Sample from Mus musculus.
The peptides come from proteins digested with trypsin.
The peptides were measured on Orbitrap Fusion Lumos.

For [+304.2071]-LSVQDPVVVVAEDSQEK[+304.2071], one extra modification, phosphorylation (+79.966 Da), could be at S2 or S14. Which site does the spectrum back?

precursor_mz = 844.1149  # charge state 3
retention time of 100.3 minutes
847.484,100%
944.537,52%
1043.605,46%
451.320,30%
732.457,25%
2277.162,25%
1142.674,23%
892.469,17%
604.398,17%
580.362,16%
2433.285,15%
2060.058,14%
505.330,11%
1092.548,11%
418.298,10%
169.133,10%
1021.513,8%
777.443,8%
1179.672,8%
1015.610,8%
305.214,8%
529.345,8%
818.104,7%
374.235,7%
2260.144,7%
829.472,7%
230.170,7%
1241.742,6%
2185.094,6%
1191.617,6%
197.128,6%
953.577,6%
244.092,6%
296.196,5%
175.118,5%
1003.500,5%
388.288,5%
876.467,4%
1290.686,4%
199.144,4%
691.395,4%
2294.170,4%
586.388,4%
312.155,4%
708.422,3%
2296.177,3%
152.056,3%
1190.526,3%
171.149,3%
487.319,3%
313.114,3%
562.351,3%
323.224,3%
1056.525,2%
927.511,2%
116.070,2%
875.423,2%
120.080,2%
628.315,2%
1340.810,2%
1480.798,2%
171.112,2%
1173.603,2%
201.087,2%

S14 carries the modification: [+304.2071]-LSVQDPVVVVAEDS[+79.9663]QEK[+304.2071]. The signal assigned to b5 at 847.484, b6 at 944.537 and b7 at 1043.605 is compatible with S14 and not with S2.

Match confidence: near certain
Identified fragments: 169.13 (int(PV-CO)), 171.11 (int(VA)), 171.15 (int(VV-CO)), 197.13 (int(PV)), 199.14 (int(VV)), 201.09 (int(AE)), 244.09 (int(QD)), 296.20 (int(PVV)), 305.21 (intact tag), 312.16 (int(DPV)), 418.30 (b1), 451.32 (y1), 487.32 (b2-H2O), 505.33 (b2), 562.35 (y2-H2O), 580.36 (y2), 586.39 (b3-H2O), 604.40 (b3), 691.40 (y3-NH3), 708.42 (y3), 732.46 (b4), 777.44 (y4-H3PO4), 829.47 (b5-H2O), 847.48 (b5), 875.42 (y4), 892.47 (y5-H3PO4), 927.51 (b6-NH3), 944.54 (b6), 1015.61 (a7), 1021.51 (y6-H3PO4), 1043.61 (b7), 1092.55 (y7-H3PO4), 1142.67 (b8), 1190.53 (y7), 1191.62 (y8-H3PO4), 1241.74 (b9), 1290.69 (y9-H3PO4), 1340.81 (b10)